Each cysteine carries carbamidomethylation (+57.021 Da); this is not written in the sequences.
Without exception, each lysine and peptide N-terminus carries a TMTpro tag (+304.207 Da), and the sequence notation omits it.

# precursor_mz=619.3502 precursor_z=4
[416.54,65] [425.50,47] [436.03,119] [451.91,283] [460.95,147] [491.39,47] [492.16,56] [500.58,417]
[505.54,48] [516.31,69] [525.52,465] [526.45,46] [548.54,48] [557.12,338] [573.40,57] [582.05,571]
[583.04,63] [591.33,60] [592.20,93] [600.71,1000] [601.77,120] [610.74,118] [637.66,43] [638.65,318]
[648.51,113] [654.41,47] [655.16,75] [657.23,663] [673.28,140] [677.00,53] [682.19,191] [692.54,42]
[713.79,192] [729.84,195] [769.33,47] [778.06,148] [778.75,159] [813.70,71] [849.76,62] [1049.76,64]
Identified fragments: 436.03 = y5(2+); 500.58 = y6(2+) +E; 557.12 = y7(2+) +L; 600.71 = y8(2+) +S; 657.23 = y9(2+) +L; 713.79 = y10(2+) +L; 778.06 = y11(2+) +E; 813.70 = y12(2+) +A; 460.95 = b6(2+); 525.52 = b7(2+) +E; 582.05 = b8(2+) +L; 638.65 = b9(2+) +L; 682.19 = b10(2+) +S
Peptide matches:
1. SLQDTAELLSLENHPAK [near certain]
PTMs: only the fixed ones
Matched intensity: 67%
Source protein: Microtubule-actin cross-linking factor 1, isoforms 1/2/3/4/5 (MACF1, Q9UPN3)
Protein positions: 738-754
Organism: Homo sapiens
Measured neutral mass: 2473.372 Da

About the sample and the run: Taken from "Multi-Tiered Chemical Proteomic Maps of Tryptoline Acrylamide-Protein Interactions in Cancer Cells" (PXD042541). The sample was sourced from Homo sapiens. Sample conditions: strain: Ramos; material: cells. Proteolysis: trypsin. Fragmented using CID. The fragment scans are low resolution (about ±0.5 m/z).